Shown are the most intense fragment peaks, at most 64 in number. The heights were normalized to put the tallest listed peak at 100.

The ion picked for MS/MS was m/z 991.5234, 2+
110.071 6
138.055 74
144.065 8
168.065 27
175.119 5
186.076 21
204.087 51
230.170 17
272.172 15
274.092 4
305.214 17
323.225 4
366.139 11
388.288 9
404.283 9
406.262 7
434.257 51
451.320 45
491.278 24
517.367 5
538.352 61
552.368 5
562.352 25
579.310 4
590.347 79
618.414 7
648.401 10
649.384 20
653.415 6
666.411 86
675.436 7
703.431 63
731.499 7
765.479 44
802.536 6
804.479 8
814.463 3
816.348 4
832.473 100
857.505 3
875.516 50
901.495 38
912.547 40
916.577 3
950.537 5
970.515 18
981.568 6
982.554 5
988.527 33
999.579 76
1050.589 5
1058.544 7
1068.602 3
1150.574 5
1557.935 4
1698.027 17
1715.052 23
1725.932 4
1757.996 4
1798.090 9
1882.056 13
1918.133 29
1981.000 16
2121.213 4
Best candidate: [+304.2071]-EGVIEC[+47.9847]SFVQSK[+304.2071] 0.90
PTMs: a TMTpro tag on the N-terminus, trioxidation on C6 and a TMTpro tag on K12
Monoisotopic mass: 1981.0323 Da
Precursor mass error: -0.0 ppm
Matched intensity: 57%
Backbone bonds with an ion: 11 of 11
Residues whose order the peaks leave open: none
Peak annotations: 451.32 [y1] | 538.35 [y2] | 666.41 [y3] | 765.48 [y4] | 912.55 [y5] | 999.58 [y6] | 1150.57 [y7] | 434.26 [b1] | 491.28 [b2] | 590.35 [b3] | 703.43 [b4] | 832.47 [b5] | 648.40 [y3-H2O] | 649.38 [y3-NH3] | 981.57 [y6-H2O] | 982.55 [y6-NH3] | 814.46 [b5-H2O] | 406.26 [a1] | 562.35 [a3] | 675.44 [a4] | 804.48 [a5] | 305.21 [cleaved tag]

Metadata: Sample source (organism): Rattus norvegicus. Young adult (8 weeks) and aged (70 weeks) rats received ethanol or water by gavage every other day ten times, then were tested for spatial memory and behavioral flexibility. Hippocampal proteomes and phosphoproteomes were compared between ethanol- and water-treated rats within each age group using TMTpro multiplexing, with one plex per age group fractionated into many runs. Conditions of this sample: material: hippocampus; time: young adult (8 weeks old at start); tmt mix: ethanol gavage and water gavage rats; fraction: 19. Proteolytic enzyme: trypsin. The instrument in this experiment was Q Exactive HF.